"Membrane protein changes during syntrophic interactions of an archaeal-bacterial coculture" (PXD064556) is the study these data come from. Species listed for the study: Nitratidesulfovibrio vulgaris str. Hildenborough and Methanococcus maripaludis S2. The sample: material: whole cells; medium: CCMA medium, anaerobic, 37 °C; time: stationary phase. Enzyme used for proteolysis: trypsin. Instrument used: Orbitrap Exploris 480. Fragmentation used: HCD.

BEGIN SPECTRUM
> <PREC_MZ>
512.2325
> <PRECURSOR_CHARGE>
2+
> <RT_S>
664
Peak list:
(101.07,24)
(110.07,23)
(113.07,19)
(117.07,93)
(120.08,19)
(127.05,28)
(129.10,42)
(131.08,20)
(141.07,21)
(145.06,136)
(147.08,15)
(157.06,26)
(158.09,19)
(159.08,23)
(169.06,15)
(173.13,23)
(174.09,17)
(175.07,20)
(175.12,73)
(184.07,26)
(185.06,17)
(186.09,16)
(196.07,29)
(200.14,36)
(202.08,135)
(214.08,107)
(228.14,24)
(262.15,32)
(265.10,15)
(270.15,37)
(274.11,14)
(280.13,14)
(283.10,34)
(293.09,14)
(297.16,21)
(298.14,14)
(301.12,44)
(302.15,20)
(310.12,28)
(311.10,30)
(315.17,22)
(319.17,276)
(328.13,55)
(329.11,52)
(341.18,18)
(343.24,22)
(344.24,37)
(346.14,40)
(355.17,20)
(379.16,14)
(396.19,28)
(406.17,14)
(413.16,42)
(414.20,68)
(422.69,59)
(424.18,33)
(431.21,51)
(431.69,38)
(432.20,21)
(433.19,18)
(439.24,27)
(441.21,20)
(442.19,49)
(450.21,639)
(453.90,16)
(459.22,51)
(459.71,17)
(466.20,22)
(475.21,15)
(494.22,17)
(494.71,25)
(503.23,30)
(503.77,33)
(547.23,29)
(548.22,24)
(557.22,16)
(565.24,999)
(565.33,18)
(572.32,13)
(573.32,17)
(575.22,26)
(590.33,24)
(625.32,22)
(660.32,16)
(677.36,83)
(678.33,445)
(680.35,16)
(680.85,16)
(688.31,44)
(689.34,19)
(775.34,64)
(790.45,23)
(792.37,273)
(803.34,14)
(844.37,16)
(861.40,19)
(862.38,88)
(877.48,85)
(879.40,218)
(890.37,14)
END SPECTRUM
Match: GSSNLDMGSR
ID confidence: confident
PTMs: none
Monoisotopic mass: 1022.4451 Da
Bond coverage: 8 of 9
Precursor neutral mass: 1022.450 Da
Identified fragments:
| m/z | ion |
|---|---|
| 117.07 | a(2) |
| 127.05 | b(2)-H2O |
| 145.06 | b(2) |
| 147.08 | internal SS-CO |
| 157.06 | internal SS-H2O |
| 158.09 | y(1)-NH3 |
| 174.09 | internal SN-CO |
| 175.07 | internal SS |
| 175.12 | y(1) |
| 184.07 | internal SN-H2O |
| 200.14 | internal NL-CO |
| 202.08 | internal SN |
| 214.08 | b(3)-H2O |
| 228.14 | internal NL |
| 262.15 | y(2) |
| 297.16 | internal SNL-H2O |
| 302.15 | y(3)-NH3 |
| 315.17 | internal SNL |
| 319.17 | y(3) |
| 328.13 | b(4)-H2O |
| 329.11 | b(4)-NH3 |
| 346.14 | b(4) |
| 431.69 | y(8)-NH3^2+ |
| 432.20 | y(4)-H2O |
| 433.19 | y(4)-NH3 |
| 441.21 | b(5)-H2O |
| 442.19 | b(5)-NH3 |
| 450.21 | y(4) |
| 459.22 | b(5) |
| 475.21 | y(9)-NH3^2+ |
| 547.23 | y(5)-H2O |
| 548.22 | y(5)-NH3 |
| 557.22 | b(6)-NH3 |
| 565.24 | y(5) |
| 660.32 | y(6)-H2O |
| 678.33 | y(6) |
| 775.34 | y(7)-NH3 |
| 792.37 | y(7) |
| 861.40 | y(8)-H2O |
| 862.38 | y(8)-NH3 |
| 879.40 | y(8) |
Probable co-eluting peptide: GTQGDTVSISSEAKR [z=3] - b(2) 159.08, y(5) 590.33, y(6) 677.36, y(7) 790.45, y(8) 877.48